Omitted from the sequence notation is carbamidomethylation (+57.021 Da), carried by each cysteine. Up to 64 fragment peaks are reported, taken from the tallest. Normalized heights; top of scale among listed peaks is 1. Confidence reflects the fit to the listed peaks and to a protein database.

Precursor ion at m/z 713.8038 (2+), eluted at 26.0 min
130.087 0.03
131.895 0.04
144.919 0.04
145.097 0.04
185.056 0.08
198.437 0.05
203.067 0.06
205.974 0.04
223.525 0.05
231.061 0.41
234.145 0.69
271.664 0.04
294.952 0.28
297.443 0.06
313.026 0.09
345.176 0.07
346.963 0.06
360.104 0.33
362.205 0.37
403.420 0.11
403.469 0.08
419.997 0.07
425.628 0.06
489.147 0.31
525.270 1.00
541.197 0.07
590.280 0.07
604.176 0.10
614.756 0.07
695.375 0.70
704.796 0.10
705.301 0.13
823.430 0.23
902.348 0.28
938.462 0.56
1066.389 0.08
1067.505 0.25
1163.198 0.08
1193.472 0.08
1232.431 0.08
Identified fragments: 130.087: y1-NH3 | 203.067: a2 | 231.061: b2 | 234.145: y2 | 345.176: y3-NH3 | 360.104: b3 | 362.205: y3 | 489.147: b4 | 525.270: y4 | 604.176: b5 | 695.375: y6 | 704.796: parent-H2O++ | 705.301: parent-H2O++ 13C | 823.430: y7 | 902.348: b8 | 938.462: y8 | 1067.505: y9 | 1193.472: b10
Call: DDEEDQGIYQSK [secure]
Elemental formula: C58H87N15O27 | Calculated monoisotopic mass: 1425.5896 Da | Bond coverage: 8 of 11 | Neutral mass: 1425.593 Da

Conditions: The sample is from Homo sapiens. Fragmentation was done with HCD.